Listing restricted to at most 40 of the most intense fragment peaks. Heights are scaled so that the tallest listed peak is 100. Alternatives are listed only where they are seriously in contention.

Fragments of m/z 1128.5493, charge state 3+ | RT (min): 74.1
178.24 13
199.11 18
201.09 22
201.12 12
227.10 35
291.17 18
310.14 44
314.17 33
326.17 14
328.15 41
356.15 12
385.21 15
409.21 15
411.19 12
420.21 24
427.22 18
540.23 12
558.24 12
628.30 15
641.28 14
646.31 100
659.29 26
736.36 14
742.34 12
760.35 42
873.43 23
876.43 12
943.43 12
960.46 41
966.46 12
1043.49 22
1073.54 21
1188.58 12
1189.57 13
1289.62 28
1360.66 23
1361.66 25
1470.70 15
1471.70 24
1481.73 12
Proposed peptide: AELAPETTETPVETPETVQATDLSLNPEEGSK (0.90)
Error: +3.2 ppm; Protein: Proline-rich transmembrane protein 2 (Prrt2, E9PUL5); Species: Mus musculus; Measured neutral mass: 3382.626 Da
Peak identities: 291.17 -> y3, 420.21 -> y4, 646.31 -> y6, 760.35 -> y7, 873.43 -> y8, 960.46 -> y9, 1073.54 -> y10, 1188.58 -> y11, 1289.62 -> y12, 1360.66 -> y13, 201.09 -> b2, 314.17 -> b3, 385.21 -> b4, 1043.49 -> b10, 742.34 -> y7-H2O, 943.43 -> y9-NH3, 1470.70 -> y14-H2O, 1471.70 -> y14-NH3, 736.36 -> y14-NH3^2, 199.11 -> internal-TP, 201.12 -> internal-TV, 227.10 -> internal-PE, 310.14 -> internal-PET-H2O, 326.17 -> internal-PVE, 328.15 -> internal-PET, 356.15 -> internal-PEE, 427.22 -> internal-ETPV, 558.24 -> internal-PETTE, 659.29 -> internal-PETTET, 1361.66 -> y13 13C

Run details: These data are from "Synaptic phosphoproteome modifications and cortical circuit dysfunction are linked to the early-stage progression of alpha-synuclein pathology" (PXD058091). Derived from Mus musculus. Protease: trypsin. Acquisition details: instrument Orbitrap Fusion Lumos, fragmentation HCD.